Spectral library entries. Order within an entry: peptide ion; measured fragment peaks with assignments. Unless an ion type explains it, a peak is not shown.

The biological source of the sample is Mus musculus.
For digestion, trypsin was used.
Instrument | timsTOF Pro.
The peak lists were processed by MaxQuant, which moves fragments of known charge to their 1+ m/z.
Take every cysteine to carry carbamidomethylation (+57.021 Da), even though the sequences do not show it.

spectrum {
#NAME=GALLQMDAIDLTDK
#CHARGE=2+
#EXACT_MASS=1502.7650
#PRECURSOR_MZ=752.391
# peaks
330.165 = 17 = int DLT
373.189 = 18 = int LQM
476.270 = 17 = y4
591.295 = 50 = y5
631.821 = 7 = y11++
704.383 = 29 = y6
743.887 = 6 = precursor-NH3++
775.414 = 19 = y7
890.448 = 88 = y8
1021.491 = 98 = y9
1131.547 = 8 = y10-H2O
1132.523 = 15 = y10-NH3
1149.548 = 100 = y10
1262.613 = 15 = y11
}
How sure: 99%

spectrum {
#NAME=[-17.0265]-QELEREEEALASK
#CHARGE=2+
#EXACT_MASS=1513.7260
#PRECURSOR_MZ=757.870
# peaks
305.180 = 2 = y3
489.297 = 1 = y5
549.246 = 1 = b9++
618.340 = 1 = y6
748.871 = 3 = precursor-H2O++
749.356 = 1 = precursor-NH3++
897.396 = 4 = b7
1026.445 = 2 = b8
1097.468 = 6 = b9
1182.553 = 2 = a10
1210.556 = 5 = b10
1253.597 = 2 = a11
1281.594 = 4 = b11
1368.620 = 1 = b12
1514.733 = 100 = precursor
}
How sure: 99%

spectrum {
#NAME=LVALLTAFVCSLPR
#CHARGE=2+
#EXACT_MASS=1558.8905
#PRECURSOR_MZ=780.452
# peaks
284.195 = 45 = b3
472.281 = 13 = y4
510.365 = 22 = b5
629.857 = 14 = y11-H2O++
632.325 = 35 = y5
771.934 = 17 = precursor-NH3++
878.451 = 65 = y7
949.501 = 85 = y8
1050.539 = 100 = y9
1163.644 = 22 = y10
1329.733 = 31 = y12-H2O
}
How sure: 99%

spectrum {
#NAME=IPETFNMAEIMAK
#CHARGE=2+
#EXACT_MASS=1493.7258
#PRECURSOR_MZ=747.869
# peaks
328.149 = 13 = int PET
349.191 = 7 = y3
445.208 = 9 = y8-H2O++
462.275 = 24 = y4
589.262 = 4 = int PETFN
591.314 = 11 = y5
634.292 = 6 = y11-NH3++
662.352 = 26 = y6
720.300 = 14 = int PETFNM
793.397 = 10 = y7
833.378 = 11 = b7
907.447 = 25 = y8
1015.443 = 20 = b9-H2O
1033.453 = 23 = b9
1054.502 = 21 = y9
1146.547 = 5 = b10
1155.563 = 6 = y10
1284.587 = 15 = y11
1363.644 = 31 = y12-H2O
1381.646 = 100 = y12
}
How sure: 99%

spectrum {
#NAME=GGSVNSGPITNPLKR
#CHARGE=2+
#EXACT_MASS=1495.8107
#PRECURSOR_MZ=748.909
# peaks
426.233 = 15 = int PITN
474.228 = 13 = a6
502.214 = 13 = b6
513.344 = 10 = y4
541.242 = 9 = b7-H2O
598.839 = 14 = y11++
648.381 = 18 = y12++
728.439 = 16 = y6
841.518 = 11 = y7
938.573 = 85 = y8
995.594 = 100 = y9
1082.630 = 34 = y10
1178.647 = 14 = y11-H2O
1179.643 = 14 = y11-NH3
1196.659 = 28 = y11
}
How sure: 99%